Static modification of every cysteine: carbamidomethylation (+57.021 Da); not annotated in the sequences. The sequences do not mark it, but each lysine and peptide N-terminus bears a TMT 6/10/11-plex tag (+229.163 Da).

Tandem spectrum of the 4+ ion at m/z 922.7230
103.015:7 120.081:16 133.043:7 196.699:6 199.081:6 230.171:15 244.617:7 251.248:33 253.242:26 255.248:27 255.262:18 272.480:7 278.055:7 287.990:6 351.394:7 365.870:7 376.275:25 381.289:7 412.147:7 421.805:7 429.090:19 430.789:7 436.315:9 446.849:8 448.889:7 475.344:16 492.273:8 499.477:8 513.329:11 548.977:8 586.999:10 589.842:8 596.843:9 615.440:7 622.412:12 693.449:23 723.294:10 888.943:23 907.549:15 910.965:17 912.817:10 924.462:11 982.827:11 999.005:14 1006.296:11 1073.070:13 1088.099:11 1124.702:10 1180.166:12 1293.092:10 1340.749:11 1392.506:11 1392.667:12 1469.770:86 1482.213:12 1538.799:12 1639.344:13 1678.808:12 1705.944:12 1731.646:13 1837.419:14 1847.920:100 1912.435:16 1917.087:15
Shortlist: {"SQKEPYYDYSGAFQCLAEGAGDVAFVK": "high"}
Chemical formula: C159[13C]12H254N35[15N]3O50S | Calculated mass: 3686.8535 Da | Precursor mass error: +2.5 ppm | Backbone bonds with an ion: 8 of 26 | Protein match: Serotransferrin (A0A3Q2DRA0) | Residues: 192-218 | Stretches of unproven order: S1-D8, Y9-G11, F13-G21, D22-V23
Peaks accounted for: 376.275 (y1) | 475.344 (y2) | 622.412 (y3) | 693.449 (y4) | 907.549 (y6) | 1469.770 (b8) | 888.943 (b11++) | 1847.920 (b12) | 924.462 (b12++) | 120.081 (imm. F) | 133.043 (imm. C(cam)) | 230.171 (intact tag)

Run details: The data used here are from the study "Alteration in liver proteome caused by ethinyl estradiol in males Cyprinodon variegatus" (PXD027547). Source organism: Cyprinodon variegatus. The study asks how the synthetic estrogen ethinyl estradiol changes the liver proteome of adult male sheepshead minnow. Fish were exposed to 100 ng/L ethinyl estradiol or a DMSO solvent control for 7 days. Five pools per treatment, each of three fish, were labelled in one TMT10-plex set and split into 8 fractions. Experimental condition: run type: fraction series; material: liver; sex: male; TMT mix: 5 ethinyl estradiol 100 ng/L pools and 5 solvent control (DMSO) pools; time: 7 days exposure. Peptides were produced with trypsin as the protease. Source instrument: LTQ Orbitrap Elite.